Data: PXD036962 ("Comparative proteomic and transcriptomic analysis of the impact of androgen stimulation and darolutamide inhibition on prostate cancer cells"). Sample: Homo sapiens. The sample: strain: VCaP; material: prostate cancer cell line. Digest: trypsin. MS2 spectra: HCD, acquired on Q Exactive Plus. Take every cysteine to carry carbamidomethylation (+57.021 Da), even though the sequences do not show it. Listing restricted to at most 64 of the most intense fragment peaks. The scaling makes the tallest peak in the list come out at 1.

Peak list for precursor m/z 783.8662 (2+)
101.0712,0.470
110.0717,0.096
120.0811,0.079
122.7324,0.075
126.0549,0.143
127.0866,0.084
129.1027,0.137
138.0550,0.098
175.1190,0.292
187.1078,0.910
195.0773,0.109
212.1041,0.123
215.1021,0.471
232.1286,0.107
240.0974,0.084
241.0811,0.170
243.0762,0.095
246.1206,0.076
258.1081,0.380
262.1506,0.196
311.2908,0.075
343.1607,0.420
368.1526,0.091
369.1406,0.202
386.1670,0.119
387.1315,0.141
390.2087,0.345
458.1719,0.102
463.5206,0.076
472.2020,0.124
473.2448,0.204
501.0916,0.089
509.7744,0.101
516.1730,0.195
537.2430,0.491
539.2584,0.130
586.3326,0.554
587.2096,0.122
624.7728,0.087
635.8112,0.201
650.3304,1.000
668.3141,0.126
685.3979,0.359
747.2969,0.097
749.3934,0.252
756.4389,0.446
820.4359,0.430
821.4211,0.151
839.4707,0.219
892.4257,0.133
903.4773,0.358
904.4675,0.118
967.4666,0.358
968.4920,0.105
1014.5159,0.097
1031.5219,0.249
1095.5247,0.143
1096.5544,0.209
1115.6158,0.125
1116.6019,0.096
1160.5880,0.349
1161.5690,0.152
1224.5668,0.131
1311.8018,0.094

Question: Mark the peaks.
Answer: 175.12 -> y1 +R | 262.15 -> y2 +S | 390.21 -> y3 +Q | 537.24 -> y4 +M[Oxidation] | 650.33 -> y5 +L | 749.39 -> y6 +V | 820.44 -> y7 +A | 967.47 -> y8 +M[Oxidation] | 1095.52 -> y9 +Q | 1224.57 -> y10 +E | 215.10 -> b2 +DV | 343.16 -> b3 +Q | 472.20 -> b4 +E | 747.30 -> b6 +QM[Oxidation] | 473.24 -> y4-CH4SO | 586.33 -> y5-CH4SO | 685.40 -> y6-CH4SO | 756.44 -> y7-CH4SO | 1031.52 -> y9-CH4SO | 539.26 -> y9-H2O++ | 187.11 -> a2 | 240.10 -> int QE-H2O | 258.11 -> int QE | 368.15 -> int QEQ-H2O | 386.17 -> int QEQ | 101.07 -> imm Q

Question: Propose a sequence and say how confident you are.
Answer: DVQEQM[Oxidation]AVLM[Oxidation]QSR
Probability correct: 99%

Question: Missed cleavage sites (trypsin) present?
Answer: There are none.

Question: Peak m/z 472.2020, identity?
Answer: Peak m/z 472.2020 -> b4: the first 4 residues (DVQE), charge 1+.